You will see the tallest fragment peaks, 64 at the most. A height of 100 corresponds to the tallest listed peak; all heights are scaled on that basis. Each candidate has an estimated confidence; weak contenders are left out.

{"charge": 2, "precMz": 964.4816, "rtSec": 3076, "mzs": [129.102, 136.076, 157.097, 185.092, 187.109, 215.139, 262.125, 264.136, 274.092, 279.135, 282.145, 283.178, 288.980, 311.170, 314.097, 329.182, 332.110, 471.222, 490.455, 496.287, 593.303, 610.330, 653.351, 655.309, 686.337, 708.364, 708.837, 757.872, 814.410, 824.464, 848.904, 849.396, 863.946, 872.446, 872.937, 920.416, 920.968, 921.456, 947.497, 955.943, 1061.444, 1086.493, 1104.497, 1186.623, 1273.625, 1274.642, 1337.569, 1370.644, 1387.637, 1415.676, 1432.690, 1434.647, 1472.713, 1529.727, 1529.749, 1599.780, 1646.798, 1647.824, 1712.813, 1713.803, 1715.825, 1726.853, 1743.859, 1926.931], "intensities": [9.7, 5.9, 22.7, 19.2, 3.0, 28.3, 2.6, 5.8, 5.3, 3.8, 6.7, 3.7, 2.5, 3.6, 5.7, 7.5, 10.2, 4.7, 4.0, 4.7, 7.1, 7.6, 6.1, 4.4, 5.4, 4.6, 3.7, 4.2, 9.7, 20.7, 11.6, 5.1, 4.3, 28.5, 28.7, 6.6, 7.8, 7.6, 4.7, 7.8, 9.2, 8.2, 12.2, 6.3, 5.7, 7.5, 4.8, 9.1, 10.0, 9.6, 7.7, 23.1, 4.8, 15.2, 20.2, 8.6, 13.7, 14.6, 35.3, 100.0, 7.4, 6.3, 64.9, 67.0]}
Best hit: SPPPEFSFNTPGKNVNPV
Posterior probability: 90%
Modifications: none
Molecular formula: C88H130N22O27
Error: +0.6 ppm
Share of listed intensity explained: 36%
Cleavages seen: 8 of 17
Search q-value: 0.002
Protein's organism: Homo sapiens
Ion assignments: 157.097 a2 | 185.092 b2 | 215.139 y2 | 264.136 b3-H2O | 282.145 b3 | 283.178 PGK internal | 311.170 y3-H2O | 329.182 y3 | 471.222 PPEF internal | 496.287 PGKNV internal | 610.330 PGKNVN internal | 655.309 b6 | 824.464 y8 | 848.904 b16-NH3²⁺ | 872.446 y16²⁺ | 920.968 y17²⁺ | 1086.493 b10-H2O | 1104.497 b10 | 1186.623 y11 | 1599.780 b15 | 1726.853 y16-NH3 | 1743.859 y16

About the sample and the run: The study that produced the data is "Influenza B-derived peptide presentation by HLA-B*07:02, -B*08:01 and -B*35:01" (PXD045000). Sample source (organism): Homo sapiens. Recorded for this sample: strain: C1R.B*07:02; material: B-lymphoblastoid cells; genotype: transfected with HLA-B*07:02; treatment: uninfected; extract: HLA class I peptides immunopurified with W6/32 antibody; fraction: pool 9. The peptides were measured without protease digestion. The instrument was Q Exactive.